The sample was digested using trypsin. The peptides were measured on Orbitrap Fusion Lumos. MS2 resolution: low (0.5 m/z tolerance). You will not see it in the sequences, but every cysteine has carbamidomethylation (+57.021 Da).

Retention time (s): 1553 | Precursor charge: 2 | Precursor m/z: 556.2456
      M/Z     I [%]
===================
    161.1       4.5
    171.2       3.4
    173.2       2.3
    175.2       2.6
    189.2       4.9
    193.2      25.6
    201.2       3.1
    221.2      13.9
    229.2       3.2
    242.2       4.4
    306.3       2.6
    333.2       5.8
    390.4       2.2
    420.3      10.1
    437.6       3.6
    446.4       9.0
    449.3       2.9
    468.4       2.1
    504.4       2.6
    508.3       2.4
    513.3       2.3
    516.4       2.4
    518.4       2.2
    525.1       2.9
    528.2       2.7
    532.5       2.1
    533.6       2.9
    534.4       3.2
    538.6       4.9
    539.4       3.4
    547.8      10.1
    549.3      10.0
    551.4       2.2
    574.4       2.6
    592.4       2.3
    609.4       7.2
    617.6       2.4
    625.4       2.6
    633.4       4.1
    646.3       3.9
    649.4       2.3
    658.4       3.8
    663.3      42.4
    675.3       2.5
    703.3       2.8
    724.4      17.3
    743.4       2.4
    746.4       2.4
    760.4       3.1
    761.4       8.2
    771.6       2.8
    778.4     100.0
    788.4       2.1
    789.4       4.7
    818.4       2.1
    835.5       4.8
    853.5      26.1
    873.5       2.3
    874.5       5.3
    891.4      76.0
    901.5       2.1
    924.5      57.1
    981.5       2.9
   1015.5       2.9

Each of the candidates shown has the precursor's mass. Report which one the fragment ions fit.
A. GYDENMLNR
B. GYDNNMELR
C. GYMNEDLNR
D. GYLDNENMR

D, namely GYLDNENMR.

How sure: secure
Fragment annotation: 175.2 is y1, 420.3 is y3, 549.3 is y4, 663.3 is y5, 778.4 is y6, 891.4 is y7, 446.4 is y7(2+), 221.2 is b2, 449.3 is b4, 646.3 is y5-NH3, 760.4 is y6-H2O, 761.4 is y6-NH3, 873.5 is y7-H2O, 874.5 is y7-NH3, 675.3 is b6-NH3, 788.4 is b7-H2O, 789.4 is b7-NH3, 193.2 is a2